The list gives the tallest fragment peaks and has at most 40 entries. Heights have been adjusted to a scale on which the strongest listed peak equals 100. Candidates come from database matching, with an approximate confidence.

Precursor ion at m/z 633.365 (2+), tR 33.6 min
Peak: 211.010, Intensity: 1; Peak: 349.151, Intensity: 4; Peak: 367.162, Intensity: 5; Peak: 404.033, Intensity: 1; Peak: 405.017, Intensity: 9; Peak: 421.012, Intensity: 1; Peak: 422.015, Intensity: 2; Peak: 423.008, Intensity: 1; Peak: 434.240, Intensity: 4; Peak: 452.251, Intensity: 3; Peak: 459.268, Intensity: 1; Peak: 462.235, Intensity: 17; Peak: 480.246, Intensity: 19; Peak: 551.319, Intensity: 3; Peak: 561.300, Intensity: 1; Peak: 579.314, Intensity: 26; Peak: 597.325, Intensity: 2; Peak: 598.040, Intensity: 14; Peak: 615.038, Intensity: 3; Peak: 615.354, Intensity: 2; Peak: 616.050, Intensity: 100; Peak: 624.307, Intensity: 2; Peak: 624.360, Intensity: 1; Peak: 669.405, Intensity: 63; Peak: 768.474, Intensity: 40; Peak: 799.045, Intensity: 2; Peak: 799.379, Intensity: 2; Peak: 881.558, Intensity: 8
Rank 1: EPGTIVPLNGLR, 90%
Elemental formula: C56H96N16O17; Share of listed intensity explained: 49%; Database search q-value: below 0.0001; Protein: Aconitate hydratase A (acnA, P63433); Protein positions: 661-672; Protein's organism: Staphylococcus aureus; Neutral mass: 1264.715 Da; Residues whose order the peaks leave open: E1-T4, P7-L8, N9-R12
Peak labels: 669.41 y6, 768.47 y7, 579.31 b6-H2O, 480.25 b5-H2O, 881.56 y8, 367.16 b4-H2O, 597.33 b6, 624.36 precursor-H2O++, 459.27 y4

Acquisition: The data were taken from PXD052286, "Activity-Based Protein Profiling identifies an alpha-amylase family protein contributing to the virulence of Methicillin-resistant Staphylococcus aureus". Species of origin: Staphylococcus aureus. Proteins were cut into peptides with trypsin. Fragmentation was carried out by CID, with LTQ Orbitrap as the instrument.